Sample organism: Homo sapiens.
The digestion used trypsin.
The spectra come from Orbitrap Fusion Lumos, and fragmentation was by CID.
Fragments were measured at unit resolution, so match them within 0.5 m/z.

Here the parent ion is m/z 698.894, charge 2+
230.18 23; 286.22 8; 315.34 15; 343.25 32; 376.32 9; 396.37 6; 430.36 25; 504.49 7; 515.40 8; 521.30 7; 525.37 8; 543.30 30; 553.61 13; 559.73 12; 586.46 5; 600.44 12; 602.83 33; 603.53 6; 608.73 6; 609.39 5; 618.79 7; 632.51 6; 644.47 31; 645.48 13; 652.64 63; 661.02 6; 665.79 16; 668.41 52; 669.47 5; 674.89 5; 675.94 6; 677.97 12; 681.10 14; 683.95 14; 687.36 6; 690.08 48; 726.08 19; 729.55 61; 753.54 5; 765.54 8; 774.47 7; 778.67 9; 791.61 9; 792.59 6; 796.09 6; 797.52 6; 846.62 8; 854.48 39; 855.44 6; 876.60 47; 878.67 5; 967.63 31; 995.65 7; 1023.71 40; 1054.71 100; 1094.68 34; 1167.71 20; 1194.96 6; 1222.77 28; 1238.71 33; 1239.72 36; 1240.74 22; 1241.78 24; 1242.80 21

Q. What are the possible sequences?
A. (tmt)-LSLGEFFAQR
Match confidence: firm

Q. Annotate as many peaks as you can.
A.
1054.71: y9
729.55: b5
668.41: y5
690.08: prec-H2O++
876.60: b6
1023.71: b7
854.48: y7
1094.68: b8
343.25: b1
967.63: y8
1222.77: b9
430.36: b2
315.34: a1
600.44: b4
286.22: y2-NH3
515.40: a3
525.37: b3-H2O
521.30: y4
995.65: a7
797.52: y6
855.44: y7 isotope
669.47: y5 isotope

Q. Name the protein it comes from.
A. Centrosomal protein of 192 kDa (CEP192, Q8TEP8), residues 579 to 588.